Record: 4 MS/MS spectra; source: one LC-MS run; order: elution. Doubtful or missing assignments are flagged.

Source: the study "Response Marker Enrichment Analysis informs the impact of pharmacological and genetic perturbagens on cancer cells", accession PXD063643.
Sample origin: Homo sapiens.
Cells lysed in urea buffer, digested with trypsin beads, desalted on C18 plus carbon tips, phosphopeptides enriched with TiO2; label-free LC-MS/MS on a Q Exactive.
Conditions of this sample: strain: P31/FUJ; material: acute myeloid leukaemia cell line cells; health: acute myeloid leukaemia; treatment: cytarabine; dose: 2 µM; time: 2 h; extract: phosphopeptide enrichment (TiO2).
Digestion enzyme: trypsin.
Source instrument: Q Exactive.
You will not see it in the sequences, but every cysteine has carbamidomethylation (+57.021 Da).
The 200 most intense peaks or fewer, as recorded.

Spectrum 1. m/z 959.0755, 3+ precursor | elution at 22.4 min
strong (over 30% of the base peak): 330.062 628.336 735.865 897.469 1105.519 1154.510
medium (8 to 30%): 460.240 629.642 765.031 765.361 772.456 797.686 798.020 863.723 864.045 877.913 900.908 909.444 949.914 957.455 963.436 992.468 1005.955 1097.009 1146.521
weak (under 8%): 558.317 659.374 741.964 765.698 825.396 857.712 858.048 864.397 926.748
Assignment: TS(ph)PTTPEASATNS(ph)PCTSKPATPAPSEK
Match probability: 0.40
Alternatives: TSPTT(ph)PEASATNS(ph)PCTSKPATPAPSEK (0.10); TS(ph)PTTPEASAT(ph)NSPCTSKPATPAPSEK (0.10); TS(ph)PTTPEAS(ph)ATNSPCTSKPATPAPSEK (0.05)
Same sequence; the site is what is uncertain.
Measured neutral mass: 2874.205 Da
Peak annotations (first sequence): 460.240 y4, 628.336 y6, 735.865 y14 2+, 877.913 y17-H3PO4 2+, 897.469 y9, 992.468 y20-H3PO4 2+, 1005.955 y19 2+, 1105.519 y22-H3PO4 2+, 1154.510 y22 2+

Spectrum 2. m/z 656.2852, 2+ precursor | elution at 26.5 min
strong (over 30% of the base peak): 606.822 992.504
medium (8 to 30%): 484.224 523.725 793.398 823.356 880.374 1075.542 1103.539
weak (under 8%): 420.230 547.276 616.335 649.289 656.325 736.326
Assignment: CNTLSSPNQYQ
Match probability: 0.90
Theoretical neutral mass: 1310.5561 Da; Bond coverage: 3 of 10; Measured neutral mass: 1310.556 Da
Peak annotations: 649.289 y5, 736.326 y6, 823.356 y7

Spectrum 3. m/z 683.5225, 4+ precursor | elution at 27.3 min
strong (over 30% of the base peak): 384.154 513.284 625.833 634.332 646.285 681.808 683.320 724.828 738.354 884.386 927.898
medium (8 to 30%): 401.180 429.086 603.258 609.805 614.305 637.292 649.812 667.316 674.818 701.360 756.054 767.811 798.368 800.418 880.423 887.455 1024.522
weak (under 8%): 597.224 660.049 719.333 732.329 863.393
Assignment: ATS(ph)PS(ph)SSVSGDFDDGHHSVSTPGPSR
Match probability: 0.20
Alternatives: ATS(ph)PSS(ph)SVSGDFDDGHHSVSTPGPSR (0.20); AT(ph)S(ph)PSSSVSGDFDDGHHSVSTPGPSR (0.15); ATS(ph)PSSS(ph)VSGDFDDGHHSVSTPGPSR (0.10)
Same sequence; the site is what is uncertain.
Measured neutral mass: 2730.061 Da
Peak annotations (first sequence): 513.284 y5, 609.805 y12 2+, 667.316 y13 2+, 701.360 y7, 724.828 y14 2+, 798.368 y15 2+, 800.418 y8, 884.386 y17 2+, 887.455 y9, 927.898 y18 2+, 1024.522 y10

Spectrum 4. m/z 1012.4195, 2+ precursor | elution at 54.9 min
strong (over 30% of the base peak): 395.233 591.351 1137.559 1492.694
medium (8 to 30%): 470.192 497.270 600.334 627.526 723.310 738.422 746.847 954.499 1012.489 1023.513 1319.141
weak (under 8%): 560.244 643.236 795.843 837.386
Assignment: GFDNPEENS(ph)SEFPVTFK
Match probability: 0.85
Alternatives: GFDNPEENSS(ph)EFPVTFK (0.05)
Same sequence; the site is what is uncertain.
Theoretical neutral mass: 2022.8248 Da; Bond coverage: 5 of 16; Measured neutral mass: 2022.824 Da
Peak annotations (first sequence): 395.233 y3, 470.192 internal-NPEE, 591.351 y5, 643.236 b6-NH3, 738.422 y6, 746.847 y13-H3PO4 2+, 795.843 y13 2+, 954.499 y8, 1023.513 y9-H3PO4, 1137.559 y10-H3PO4, 1492.694 y13-H3PO4